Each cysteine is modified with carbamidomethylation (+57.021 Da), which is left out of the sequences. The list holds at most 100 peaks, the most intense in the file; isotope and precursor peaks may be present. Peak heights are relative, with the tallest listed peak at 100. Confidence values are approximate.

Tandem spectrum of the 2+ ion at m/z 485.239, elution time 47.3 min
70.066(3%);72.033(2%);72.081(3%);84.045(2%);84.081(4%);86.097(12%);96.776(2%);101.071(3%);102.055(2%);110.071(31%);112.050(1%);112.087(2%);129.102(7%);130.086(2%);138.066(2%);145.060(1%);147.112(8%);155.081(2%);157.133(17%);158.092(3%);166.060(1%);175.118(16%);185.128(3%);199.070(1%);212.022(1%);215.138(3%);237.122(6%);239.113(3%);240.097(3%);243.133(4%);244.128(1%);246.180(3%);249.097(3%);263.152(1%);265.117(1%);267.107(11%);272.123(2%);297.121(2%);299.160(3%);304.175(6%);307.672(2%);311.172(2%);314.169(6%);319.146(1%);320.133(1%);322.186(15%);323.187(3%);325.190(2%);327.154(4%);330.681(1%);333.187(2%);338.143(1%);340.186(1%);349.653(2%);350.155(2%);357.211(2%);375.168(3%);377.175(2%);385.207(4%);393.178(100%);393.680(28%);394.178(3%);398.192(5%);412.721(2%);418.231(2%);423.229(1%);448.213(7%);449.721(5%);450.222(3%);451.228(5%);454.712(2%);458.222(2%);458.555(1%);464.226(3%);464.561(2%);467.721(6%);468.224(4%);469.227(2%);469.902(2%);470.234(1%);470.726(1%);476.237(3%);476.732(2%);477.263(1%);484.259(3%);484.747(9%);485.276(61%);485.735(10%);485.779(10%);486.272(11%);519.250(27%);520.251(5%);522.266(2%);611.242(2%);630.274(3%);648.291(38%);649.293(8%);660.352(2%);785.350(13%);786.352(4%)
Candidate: AIHEAASDR
How sure: 99%
Modified residues: none; Formula: C39H64N14O15; Calculated monoisotopic mass: 968.4676 Da; Bond coverage: 7 of 8; Measured neutral mass: 968.463 Da
Matched peaks:
imm E-H2O	84.045
imm L/I	86.097
imm E	102.055
imm H	110.071
imm R-NH3	112.087
a_2	157.133
y_1-NH3	158.092
y_1	175.118
b_2	185.128
int. HE-CO	239.113
int. HE-H2O	249.097
int. HE	267.107
int. EAA	272.123
b_3-H2O	304.175
int. HEA-H2O	320.133
b_3	322.186
b_3 isotope	323.187
int. HEA	338.143
y_3	377.175
y_7(2+)	393.178
y_7(2+) isotope	393.680
y_7(2+) 2nd isotope	394.178
y_4	448.213
y_8(2+)	449.721
y_8(2+) isotope	450.222
b_4	451.228
parent-H2O(2+)	476.237
y_5	519.250
y_5 isotope	520.251
b_5	522.266
y_6	648.291
y_6 isotope	649.293
y_7	785.350
y_7 isotope	786.352

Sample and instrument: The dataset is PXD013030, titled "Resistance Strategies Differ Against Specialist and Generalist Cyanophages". Conditions of this sample: organism: Synechococcus; treatment: cyanophage infection. Digestion enzyme: trypsin. Acquired on Q Exactive with HCD.